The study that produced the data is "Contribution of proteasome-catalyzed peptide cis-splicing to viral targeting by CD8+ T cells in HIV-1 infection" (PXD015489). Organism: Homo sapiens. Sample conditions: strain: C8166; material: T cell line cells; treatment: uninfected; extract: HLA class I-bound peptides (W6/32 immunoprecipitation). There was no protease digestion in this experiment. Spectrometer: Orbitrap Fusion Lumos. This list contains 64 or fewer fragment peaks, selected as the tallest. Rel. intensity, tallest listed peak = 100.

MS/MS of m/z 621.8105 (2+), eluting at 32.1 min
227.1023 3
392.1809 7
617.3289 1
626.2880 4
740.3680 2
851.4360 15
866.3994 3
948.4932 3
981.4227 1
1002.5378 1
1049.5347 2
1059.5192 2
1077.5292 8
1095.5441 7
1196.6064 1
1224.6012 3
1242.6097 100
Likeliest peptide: (pyro)-QEQTRPKPEF
Chance of being right: 0.99
Not ruled out: none
Modifications: cyclisation to pyroglutamate on the N-terminus
Molecular formula: C55H83N15O18
Precursor error: +1.9 ppm
Backbone bonds with an ion: 5 of 9
From protein: Intracellular hyaluronan-binding protein 4 (HABP4, Q5JVS0)
Position in protein: 300-309
Species: Homo sapiens
Annotation: [(392.1809, "y3"), (617.3289, "y5"), (626.2880, "b5"), (851.4360, "b7"), (948.4932, "b8"), (1002.5378, "y8"), (1049.5347, "a9"), (1059.5192, "b9-H2O"), (1077.5292, "b9"), (1242.6097, "parent")]